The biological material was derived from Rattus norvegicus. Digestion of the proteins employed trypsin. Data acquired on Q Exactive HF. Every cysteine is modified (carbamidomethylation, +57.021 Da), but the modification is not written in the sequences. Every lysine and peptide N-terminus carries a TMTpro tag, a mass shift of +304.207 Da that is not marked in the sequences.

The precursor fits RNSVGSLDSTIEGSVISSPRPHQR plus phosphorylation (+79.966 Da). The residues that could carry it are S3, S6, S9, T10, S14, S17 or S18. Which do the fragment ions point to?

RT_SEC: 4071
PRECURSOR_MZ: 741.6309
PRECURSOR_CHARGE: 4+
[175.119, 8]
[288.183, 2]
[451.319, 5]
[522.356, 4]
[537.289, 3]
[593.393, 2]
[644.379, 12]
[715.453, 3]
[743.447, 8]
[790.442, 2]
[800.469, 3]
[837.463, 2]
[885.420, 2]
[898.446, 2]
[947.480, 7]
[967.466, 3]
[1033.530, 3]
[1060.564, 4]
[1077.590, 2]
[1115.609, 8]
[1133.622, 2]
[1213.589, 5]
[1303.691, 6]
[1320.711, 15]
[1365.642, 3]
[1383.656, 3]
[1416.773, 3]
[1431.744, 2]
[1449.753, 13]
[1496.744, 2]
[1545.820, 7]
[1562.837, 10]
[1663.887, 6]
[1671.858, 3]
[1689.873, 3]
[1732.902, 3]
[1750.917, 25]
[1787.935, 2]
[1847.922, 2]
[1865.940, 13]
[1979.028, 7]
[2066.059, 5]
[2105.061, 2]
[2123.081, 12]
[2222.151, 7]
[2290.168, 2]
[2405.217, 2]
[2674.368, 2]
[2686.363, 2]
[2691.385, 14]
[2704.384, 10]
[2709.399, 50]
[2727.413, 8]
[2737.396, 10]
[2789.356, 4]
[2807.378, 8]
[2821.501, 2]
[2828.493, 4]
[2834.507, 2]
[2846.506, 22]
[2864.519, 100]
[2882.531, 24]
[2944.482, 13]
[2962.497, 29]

site: S3 | peptide: RNS(ph)VGSLDSTIEGSVISSPRPHQR. ion(s): y19 at 2066.059, y20 at 2123.081 and y21 at 2222.151 | fits: S3 | does not fit: S6. It is S3, and not S9, that fits y16 at 1750.917, y17 at 1865.940 and y20 at 2123.081. Evidence: y16 at 1750.917, y17 at 1865.940 and y20 at 2123.081. Fits S3. Does not fit T10.

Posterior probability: 0.99
Fragment assignments: 175.119 is y1, 537.289 is y4, 790.442 is y6, 1077.590 is y9, 1320.711 is y12, 1449.753 is y13, 1562.837 is y14, 1663.887 is y15, 1750.917 is y16, 1865.940 is y17, 1979.028 is y18, 2066.059 is y19, 1033.530 is y19++, 2123.081 is y20, 2222.151 is y21, 288.183 is b2++, 898.446 is b5, 1213.589 is b8, 947.480 is y8-NH3, 1060.564 is y9-NH3, 1431.744 is y13-H2O, 1732.902 is y16-H2O, 1847.922 is y17-H2O, 2105.061 is y20-H2O, 2405.217 is y23-H3PO4, 644.379 is b3-H3PO4, 743.447 is b4-H3PO4, 800.469 is b5-H3PO4, 967.466 is b6-H2O, 1115.609 is b8-H3PO4, 1303.691 is b10-H3PO4, 1383.656 is b10-H2O, 1416.773 is b11-H3PO4, 1496.744 is b11-H2O, 1545.820 is b12-H3PO4, 1689.873 is b14-H3PO4, 885.420 is b14-H2O++